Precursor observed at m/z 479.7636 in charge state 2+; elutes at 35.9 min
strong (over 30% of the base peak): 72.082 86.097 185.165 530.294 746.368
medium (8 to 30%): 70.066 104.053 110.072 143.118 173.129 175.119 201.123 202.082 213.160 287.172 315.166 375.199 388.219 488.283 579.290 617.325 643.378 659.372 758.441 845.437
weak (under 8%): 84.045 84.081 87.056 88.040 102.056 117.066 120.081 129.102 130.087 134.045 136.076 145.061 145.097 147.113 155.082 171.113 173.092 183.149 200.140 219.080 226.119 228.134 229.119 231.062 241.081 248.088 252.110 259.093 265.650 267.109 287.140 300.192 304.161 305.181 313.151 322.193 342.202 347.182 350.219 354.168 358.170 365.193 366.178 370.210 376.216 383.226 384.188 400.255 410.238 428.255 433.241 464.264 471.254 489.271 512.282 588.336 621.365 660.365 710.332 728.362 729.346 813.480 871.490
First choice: LVEEIAER [0.99]
PTMs: none
Precursor error: -0.5 ppm
Intensity explained: 52%
Bonds covered: 7 of 7
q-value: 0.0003
Measured neutral mass: 957.513 Da
Order not fixed by the main ion series: none
Interpreted peaks: 175.119: y1 | 304.161: y2 | 375.199: y3 | 488.283: y4 | 617.325: y5 | 746.368: y6 | 845.437: y7 | 213.160: b2 | 342.202: b3 | 358.170: y3-NH3 | 728.362: y6-H2O | 729.346: y6-NH3 | 185.165: a2 | 201.123: internal-VE-CO | 229.119: internal-VE | 241.081: internal-EE-H2O | 259.093: internal-EE | 72.082: Imm-V | 84.045: Imm-E-H2O | 86.097: Imm-L/I | 102.056: Imm-E

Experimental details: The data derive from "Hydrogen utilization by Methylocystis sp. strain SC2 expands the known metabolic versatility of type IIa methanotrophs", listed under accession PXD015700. The sample was prepared from Methylocystis hydrogenophila. Experimental condition: strain: SC2; material: cells. Proteins were subjected to digestion with trypsin. The instrument in this experiment was Q Exactive.